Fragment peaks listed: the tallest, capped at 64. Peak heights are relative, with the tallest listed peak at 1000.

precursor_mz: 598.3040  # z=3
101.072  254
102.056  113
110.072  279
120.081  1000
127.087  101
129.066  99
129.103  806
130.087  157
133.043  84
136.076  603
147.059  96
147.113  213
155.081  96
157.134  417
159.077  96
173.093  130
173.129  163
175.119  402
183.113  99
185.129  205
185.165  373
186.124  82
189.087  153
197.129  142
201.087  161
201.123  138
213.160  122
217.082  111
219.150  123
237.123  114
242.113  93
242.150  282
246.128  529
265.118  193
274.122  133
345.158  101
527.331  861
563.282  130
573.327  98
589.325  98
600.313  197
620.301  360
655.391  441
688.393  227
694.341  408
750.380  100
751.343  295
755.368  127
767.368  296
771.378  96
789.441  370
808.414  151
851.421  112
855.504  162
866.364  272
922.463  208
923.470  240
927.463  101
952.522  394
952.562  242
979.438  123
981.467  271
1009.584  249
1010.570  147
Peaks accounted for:
147.113: y1
563.282: y6
620.301: y7
767.368: y8
923.470: y10
159.077: b2
771.378: b7
927.463: b9
129.103: y1-H2O
130.087: y1-NH3
186.124: y2-H2O
101.072: Q immonium
110.072: H immonium
120.081: F immonium
136.076: Y immonium
Possible sequences:
1. TGVNYHVVGVFGGQSSGK: strong
Molecular formula: C79H121N23O25
Calculated monoisotopic mass: 1791.8904 Da
Explained intensity: 31%
Bond coverage: 8 of 17
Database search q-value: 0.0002
Organism: Trypanosoma brucei

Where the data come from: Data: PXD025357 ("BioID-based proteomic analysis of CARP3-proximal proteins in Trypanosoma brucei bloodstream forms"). Derived from Trypanosoma brucei. Sample details: material: cells; time: bloodstream form. Protein digestion was performed with trypsin. Instrument | Q Exactive. The peak lists were processed by MaxQuant, which moves fragments of known charge to their 1+ m/z.